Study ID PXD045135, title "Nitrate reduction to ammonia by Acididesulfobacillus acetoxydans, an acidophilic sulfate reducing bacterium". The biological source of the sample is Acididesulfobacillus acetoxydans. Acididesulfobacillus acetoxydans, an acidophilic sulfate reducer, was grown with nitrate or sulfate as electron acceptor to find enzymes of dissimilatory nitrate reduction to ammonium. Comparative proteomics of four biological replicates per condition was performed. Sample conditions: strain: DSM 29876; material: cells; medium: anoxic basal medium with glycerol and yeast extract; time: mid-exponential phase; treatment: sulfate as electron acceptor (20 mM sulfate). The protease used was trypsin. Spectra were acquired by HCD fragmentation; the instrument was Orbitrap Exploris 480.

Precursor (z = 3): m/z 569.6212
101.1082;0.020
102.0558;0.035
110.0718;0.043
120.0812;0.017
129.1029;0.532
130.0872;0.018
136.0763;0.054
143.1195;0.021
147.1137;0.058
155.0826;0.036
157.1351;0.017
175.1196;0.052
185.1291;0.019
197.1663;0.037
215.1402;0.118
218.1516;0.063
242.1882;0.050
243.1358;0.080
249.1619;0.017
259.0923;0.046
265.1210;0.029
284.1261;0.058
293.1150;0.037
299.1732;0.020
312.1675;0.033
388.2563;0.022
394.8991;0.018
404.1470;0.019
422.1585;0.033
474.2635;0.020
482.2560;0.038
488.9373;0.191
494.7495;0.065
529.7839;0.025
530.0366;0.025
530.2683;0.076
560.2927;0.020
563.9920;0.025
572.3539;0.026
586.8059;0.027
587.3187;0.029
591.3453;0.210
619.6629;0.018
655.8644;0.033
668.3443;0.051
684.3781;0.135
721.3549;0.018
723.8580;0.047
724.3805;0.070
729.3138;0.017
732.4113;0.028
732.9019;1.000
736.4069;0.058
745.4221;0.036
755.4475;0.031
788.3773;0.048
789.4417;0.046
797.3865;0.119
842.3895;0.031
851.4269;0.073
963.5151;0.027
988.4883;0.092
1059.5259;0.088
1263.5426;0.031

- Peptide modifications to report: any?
  No, nothing to report.

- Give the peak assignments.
  Imm-K = 101.1082, Imm-E = 102.0558, Imm-H = 110.0718, y1-H2O = 129.1029, y1-NH3 = 130.0872, Imm-Y = 136.0763, y1 = 147.1137, a2 = 215.1402, y2 = 218.1516, b2 = 243.1358, int QGI = 299.1732, y4 = 388.2563, int EEY-H2O = 404.1470, int EEY = 422.1585, y9^2 = 494.7495, y10^2 = 530.2683, y11^2 = 586.8059, y12^2 = 668.3443, y13-H2O^2 = 723.8580, y7 = 736.4069, y14-H2O^2 = 788.3773, y14^2 = 797.3865, y8 = 851.4269, y9 = 988.4883, y10 = 1059.5259

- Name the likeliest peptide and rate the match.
  IEEYIAHDGYQGIAK [near certain]

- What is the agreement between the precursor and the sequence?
  By calculation the m/z is 569.6177, which means an error of +6.2 ppm.

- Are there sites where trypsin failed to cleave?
  No missed cleavages.

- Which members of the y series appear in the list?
  y1, y2, y4, y7, y8, y9, y10, y11, y12 and y14.